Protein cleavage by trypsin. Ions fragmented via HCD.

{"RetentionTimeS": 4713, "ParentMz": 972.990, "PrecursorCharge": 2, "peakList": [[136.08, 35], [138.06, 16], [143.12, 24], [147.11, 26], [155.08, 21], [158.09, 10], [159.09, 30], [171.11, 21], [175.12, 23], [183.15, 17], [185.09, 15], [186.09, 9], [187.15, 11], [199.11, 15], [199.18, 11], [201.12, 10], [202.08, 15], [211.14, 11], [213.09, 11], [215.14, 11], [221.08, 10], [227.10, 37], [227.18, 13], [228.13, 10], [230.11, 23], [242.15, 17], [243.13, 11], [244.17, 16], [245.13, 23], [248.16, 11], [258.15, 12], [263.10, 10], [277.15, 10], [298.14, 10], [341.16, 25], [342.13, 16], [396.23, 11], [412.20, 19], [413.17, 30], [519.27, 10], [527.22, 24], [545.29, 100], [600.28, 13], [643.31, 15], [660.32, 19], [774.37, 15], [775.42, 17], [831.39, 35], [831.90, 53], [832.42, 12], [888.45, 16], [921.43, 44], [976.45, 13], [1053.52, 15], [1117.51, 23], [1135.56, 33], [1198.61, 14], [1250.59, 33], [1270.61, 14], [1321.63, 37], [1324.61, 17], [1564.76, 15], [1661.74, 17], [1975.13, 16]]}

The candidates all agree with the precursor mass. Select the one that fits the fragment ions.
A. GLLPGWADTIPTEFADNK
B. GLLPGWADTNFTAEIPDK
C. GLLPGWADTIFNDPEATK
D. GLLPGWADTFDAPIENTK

GLLPGWADTIFNDPEATK, choice C. Matched b and y ions stand at 8 for A, 7 for B, 11 for C and 8 for D.

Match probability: 0.99
Peak annotations: 143.12 = a(2), 147.11 = y(1), 159.09 = immonium W, 171.11 = b(2), 248.16 = y(2), 298.14 = int PEA, 341.16 = int PGW, 342.13 = int DPE, 412.20 = int PGWA, 413.17 = int DPEA, 527.22 = int PGWAD, 545.29 = y(5), 660.32 = y(6), 774.37 = y(7), 831.39 = y(15) 2+, 831.90 = y(15) 2+ iso1, 921.43 = y(8), 1135.56 = y(10), 1250.59 = y(11), 1321.63 = y(12)